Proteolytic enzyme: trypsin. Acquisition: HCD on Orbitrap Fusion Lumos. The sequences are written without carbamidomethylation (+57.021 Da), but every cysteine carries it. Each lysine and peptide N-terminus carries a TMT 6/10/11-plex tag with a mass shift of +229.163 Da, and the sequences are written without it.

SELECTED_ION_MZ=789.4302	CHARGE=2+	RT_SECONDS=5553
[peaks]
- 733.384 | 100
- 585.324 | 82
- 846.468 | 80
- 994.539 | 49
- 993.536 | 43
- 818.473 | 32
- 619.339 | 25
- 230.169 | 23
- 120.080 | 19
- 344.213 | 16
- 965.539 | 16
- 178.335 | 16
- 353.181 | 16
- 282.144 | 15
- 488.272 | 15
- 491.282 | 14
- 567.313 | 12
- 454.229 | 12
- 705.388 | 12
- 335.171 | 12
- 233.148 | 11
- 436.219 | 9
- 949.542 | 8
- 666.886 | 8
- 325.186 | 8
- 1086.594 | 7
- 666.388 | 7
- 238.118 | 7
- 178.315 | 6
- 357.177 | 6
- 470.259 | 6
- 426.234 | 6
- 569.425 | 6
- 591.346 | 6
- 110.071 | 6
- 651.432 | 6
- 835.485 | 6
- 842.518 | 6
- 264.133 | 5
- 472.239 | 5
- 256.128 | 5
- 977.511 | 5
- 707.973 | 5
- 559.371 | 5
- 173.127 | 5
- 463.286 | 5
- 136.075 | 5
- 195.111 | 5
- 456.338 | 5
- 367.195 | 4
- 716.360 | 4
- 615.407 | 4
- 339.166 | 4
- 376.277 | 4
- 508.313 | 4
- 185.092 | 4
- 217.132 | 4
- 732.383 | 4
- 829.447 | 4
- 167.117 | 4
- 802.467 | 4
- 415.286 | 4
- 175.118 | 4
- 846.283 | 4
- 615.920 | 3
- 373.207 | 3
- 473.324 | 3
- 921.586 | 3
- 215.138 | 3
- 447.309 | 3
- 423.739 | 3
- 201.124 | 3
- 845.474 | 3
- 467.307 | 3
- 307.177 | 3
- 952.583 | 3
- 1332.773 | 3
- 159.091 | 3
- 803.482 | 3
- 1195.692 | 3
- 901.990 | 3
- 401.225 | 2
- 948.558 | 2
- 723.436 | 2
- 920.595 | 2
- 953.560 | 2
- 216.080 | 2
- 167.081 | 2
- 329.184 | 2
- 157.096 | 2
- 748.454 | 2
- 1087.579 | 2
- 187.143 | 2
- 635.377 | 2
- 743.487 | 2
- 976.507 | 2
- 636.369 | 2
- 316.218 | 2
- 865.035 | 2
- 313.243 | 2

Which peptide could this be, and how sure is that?
NFQNIFPPSATL - 99%

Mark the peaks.
120.08: imm. F; 157.10: int. PS-CO; 167.08: int. PS-H2O; 167.12: int. PP-CO; 185.09: int. PS; 195.11: int. PP; 215.14: y2-H2O; 230.17: intact tag; 233.15: y2; 238.12: int. PSA-H2O; 256.13: int. PSA; 264.13: int. PPS-H2O; 282.14: int. PPS; 316.22: a1; 344.21: b1; 353.18: int. PPSA; 357.18: int. PSAT; 373.21: y4-H2O; 454.23: int. PPSAT; 463.29: a2; 470.26: y5-H2O; 488.27: y5; 491.28: b2; 567.31: y6-H2O; 585.32: y6; 591.35: a3; 619.34: b3; 705.39: a4; 716.36: b4-NH3; 733.38: b4; 818.47: a5; 829.45: b5-NH3; 845.47: y8; 846.47: b5; 965.54: a6; 976.51: b6-NH3; 993.54: b6; 994.54: b6 13C; 1087.58: y10

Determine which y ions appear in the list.
y2, y5, y6, y8 and y10.

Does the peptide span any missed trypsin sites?
Missed sites: 0.